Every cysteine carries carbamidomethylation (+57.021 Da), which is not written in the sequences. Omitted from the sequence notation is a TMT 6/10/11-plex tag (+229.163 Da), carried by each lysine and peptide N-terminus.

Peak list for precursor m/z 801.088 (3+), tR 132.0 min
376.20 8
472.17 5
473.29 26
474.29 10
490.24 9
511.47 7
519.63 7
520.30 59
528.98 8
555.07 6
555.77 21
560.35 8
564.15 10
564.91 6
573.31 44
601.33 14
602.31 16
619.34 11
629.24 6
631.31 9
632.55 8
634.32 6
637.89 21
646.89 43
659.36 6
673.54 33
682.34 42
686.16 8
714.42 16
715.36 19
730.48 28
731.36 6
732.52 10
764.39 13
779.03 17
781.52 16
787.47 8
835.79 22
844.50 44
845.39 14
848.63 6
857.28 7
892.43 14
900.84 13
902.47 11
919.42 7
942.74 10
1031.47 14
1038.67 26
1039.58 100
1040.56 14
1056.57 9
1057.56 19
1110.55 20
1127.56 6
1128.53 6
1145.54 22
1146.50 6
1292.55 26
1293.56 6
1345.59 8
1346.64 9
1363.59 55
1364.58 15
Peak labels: nothing assigned
Candidate: unknown
Neutral mass: 2400.242 Da

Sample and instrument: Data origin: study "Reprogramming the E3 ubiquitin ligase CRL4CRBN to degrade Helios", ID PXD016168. The origin of the sample is Homo sapiens. Experimental condition: run type: fraction series; strain: Jurkat; material: cells; health: T-cell acute lymphoblastic leukemia cell line; time: 4 hours; tmt channels: vehicle (DMSO) x3, ALV1 1 µM, ALV2 1 µM; fraction: 5. Digestion was done with trypsin. How were the spectra acquired? On Orbitrap Fusion Lumos, using CID. Fragment tolerance: 0.5 m/z.